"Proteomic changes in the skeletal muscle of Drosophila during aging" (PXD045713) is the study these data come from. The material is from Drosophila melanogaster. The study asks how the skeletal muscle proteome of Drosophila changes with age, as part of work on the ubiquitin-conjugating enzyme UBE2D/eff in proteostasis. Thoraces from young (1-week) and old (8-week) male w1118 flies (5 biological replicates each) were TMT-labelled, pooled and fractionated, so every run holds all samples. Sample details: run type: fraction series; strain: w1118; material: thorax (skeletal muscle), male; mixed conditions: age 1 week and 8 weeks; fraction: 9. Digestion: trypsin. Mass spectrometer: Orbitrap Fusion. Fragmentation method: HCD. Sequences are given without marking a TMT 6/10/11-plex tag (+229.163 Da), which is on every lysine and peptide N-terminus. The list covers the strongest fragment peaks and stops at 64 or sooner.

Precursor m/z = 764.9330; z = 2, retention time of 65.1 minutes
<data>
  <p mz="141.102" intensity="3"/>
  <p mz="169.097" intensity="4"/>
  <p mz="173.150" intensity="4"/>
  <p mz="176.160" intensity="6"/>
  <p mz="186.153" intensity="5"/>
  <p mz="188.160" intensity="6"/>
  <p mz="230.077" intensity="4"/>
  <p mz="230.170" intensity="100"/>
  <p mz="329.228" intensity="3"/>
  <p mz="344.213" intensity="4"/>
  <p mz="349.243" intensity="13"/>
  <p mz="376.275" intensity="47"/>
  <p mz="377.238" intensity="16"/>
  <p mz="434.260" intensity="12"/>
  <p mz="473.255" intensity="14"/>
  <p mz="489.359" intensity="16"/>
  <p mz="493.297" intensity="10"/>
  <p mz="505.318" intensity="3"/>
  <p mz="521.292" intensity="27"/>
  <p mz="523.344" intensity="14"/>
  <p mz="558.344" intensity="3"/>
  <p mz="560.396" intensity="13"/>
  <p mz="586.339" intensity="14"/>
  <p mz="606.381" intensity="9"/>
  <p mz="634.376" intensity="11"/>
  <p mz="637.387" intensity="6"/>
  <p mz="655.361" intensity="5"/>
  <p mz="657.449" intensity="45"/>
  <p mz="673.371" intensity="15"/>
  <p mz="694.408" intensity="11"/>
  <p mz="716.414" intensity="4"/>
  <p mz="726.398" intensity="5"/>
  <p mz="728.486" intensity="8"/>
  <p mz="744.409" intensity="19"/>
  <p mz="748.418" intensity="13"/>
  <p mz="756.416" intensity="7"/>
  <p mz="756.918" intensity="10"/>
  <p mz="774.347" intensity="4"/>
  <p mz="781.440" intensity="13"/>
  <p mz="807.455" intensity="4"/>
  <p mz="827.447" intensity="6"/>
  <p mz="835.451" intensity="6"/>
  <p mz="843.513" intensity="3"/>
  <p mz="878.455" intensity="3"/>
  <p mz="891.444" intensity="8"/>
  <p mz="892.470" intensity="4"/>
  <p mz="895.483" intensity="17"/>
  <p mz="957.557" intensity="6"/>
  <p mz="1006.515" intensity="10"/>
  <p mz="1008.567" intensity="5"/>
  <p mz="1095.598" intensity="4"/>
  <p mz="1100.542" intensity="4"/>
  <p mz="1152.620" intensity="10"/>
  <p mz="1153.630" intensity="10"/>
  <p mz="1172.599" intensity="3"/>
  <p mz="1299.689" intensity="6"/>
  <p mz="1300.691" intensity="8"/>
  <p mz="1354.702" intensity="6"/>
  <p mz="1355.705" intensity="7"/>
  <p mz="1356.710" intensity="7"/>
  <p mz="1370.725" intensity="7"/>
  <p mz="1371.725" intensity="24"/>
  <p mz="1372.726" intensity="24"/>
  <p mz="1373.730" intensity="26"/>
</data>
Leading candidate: FGSINSGNFK
Conf.: 99%
Molecular formula: C64[13C]8H111N15[15N]2O19 | Share of listed intensity explained: 53% | Bonds covered: 9 of 9 | Protein: 26S proteasome non-ATPase regulatory subunit 9 (CG9588, Q9VFS8) | Residues: 154-163 | Precursor neutral mass: 1527.851 Da
Peak identities: whole tag (230.170) | a1 (349.243) | y1 (376.275) | b1 (377.238) | b2 (434.260) | a3 (493.297) | b3 (521.292) | y2 (523.344) | a4 (606.381) | b4 (634.376) | y3 (637.387) | y4 (694.408) | b5 (748.418) | parent-NH3++ (756.416) | parent-NH3++ iso1 (756.918) | y5 (781.440) | a6 (807.455) | b6 (835.451) | y6-NH3 (878.455) | b7 (892.470) | y6 (895.483) | b8 (1006.515) | y7 (1008.567) | y8 (1095.598) | y9 (1152.620) | y9 iso1 (1153.630)